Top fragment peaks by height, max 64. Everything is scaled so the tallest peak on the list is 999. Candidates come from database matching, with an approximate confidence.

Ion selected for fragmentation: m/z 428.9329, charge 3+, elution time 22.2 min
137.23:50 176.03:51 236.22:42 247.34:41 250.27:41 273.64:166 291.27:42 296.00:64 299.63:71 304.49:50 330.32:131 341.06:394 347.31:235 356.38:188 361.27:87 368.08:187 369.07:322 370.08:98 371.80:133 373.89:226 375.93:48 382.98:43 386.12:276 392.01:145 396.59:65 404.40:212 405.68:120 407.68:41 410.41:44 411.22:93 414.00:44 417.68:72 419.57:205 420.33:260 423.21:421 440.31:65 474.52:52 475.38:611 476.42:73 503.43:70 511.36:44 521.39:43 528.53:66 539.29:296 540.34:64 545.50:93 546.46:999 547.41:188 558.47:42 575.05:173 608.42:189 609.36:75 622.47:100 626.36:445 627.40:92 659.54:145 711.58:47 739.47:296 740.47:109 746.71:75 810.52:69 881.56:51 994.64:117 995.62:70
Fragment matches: y2 291.27, y6^2+ 330.32, b7-H2O^2+ 361.27, y7^2+ 373.89, y11^3+ 386.12, y3 404.40, b8^2+ 405.68, b4 440.31, y4 475.38, y4 M+1 476.42, a5 511.36, b5-H2O 521.39, y5-H2O 528.53, b5 539.29, b5 M+1 540.34, y5 546.46, y5 M+1 547.41, b6 626.36, b6 M+1 627.40, y6 659.54, b7 739.47, b7 M+1 740.47, b8 810.52, b9 881.56, b10 994.64, b10 M+1 995.62
Plausible peptides:
1. ER(+10)SGVSLAALK(+8)K(+8), 0.99
Modified residues: a heavy SILAC label on R2, a heavy SILAC label on K11 and a heavy SILAC label on K12
Bonds covered: 8 of 11
Precursor neutral mass: 1283.777 Da

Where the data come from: Sample from Mus musculus. Sample details: strain: MIN6; material: cell lysate; treatment: RNA pull-down; bait: Pax6os1 (heavy) mixed with Slc16a1 3' UTR control (light). Enzyme: trypsin. These are CID spectra acquired on Orbitrap Fusion. Low-resolution MS/MS; allow 0.5 m/z on fragment masses.